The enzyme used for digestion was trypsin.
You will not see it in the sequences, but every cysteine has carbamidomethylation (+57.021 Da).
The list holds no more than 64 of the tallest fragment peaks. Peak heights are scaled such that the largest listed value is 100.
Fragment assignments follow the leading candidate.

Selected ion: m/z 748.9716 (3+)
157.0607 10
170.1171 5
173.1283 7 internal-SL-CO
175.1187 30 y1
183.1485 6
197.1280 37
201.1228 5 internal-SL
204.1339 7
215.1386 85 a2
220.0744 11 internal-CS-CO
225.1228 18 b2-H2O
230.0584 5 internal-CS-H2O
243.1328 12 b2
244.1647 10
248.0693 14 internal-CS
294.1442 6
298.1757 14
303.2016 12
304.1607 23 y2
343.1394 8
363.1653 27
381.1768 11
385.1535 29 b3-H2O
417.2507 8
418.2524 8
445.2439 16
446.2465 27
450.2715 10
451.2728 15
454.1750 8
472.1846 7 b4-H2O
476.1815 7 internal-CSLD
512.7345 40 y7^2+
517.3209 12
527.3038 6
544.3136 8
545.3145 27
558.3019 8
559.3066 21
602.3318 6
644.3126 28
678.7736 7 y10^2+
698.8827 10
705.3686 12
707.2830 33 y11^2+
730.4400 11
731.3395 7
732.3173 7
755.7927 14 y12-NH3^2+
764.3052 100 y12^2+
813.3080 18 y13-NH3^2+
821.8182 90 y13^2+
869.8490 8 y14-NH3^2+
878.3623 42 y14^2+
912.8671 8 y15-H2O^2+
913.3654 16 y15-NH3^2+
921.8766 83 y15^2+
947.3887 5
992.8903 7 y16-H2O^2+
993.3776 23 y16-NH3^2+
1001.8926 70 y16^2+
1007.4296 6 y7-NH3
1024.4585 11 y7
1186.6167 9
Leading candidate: EICSLDNGGCDQFCREER [0.99]
Modified residues: only the fixed ones
Molecular formula: C87H137N29O35S3
Monoisotopic mass: 2243.8994 Da
Mass error: -2.9 ppm
Intensity explained: 66%
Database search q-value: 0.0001
Measured neutral mass: 2243.893 Da